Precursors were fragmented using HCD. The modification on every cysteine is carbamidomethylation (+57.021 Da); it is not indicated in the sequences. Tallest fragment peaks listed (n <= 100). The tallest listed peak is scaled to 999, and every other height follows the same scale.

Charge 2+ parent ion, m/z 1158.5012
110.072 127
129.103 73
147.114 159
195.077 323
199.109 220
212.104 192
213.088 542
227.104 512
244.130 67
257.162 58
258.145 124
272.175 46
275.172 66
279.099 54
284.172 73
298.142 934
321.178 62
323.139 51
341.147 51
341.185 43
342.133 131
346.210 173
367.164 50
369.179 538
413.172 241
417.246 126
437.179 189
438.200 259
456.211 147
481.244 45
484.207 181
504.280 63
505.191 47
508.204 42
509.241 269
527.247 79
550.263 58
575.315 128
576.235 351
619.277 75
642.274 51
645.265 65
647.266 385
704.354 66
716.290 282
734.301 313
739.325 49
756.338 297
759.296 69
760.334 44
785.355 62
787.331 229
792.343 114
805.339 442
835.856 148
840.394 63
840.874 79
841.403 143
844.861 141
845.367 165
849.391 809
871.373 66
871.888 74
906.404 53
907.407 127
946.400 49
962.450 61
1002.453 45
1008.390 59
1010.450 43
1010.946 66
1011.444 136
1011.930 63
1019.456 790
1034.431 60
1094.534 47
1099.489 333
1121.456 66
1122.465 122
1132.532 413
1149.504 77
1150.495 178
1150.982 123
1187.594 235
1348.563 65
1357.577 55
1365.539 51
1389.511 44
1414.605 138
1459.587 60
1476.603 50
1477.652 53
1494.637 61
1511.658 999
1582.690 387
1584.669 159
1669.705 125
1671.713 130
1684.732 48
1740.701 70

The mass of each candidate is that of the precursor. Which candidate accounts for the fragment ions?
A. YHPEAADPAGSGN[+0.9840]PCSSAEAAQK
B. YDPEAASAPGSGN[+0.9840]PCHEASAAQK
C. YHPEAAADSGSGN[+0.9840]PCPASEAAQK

Answer: B
b and y ions matched in the spectrum: 5 for A, 22 for B and 5 for C.

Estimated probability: 0.99
Identified fragments:
- 110.072: imm. H
- 129.103: y1-H2O
- 147.114: y1
- 257.162: y2-H2O
- 258.145: y2-NH3
- 275.172: y2
- 279.099: b2
- 298.142: internal PEA
- 342.133: internal DPE
- 346.210: y3
- 369.179: internal PEAA
- 417.246: y4
- 456.211: internal PEAAS
- 504.280: y5
- 505.191: b4
- 527.247: internal PEAASA
- 575.315: y6
- 576.235: b5
- 619.277: a6
- 647.266: b6
- 704.354: y7
- 716.290: b7-H2O
- 734.301: b7
- 756.338: y15²⁺
- 787.331: b8-H2O
- 805.339: b8
- 841.403: y8
- 906.404: y19²⁺
- 1010.450: y21-H2O²⁺
- 1010.946: y21-NH3²⁺
- 1011.444: y21-NH3²⁺ 13C
- 1019.456: y21²⁺
- 1149.504: parent-H2O²⁺
- 1357.577: y13
- 1414.605: y14
- 1494.637: y15-NH3
- 1511.658: y15
- 1582.690: y16
- 1669.705: y17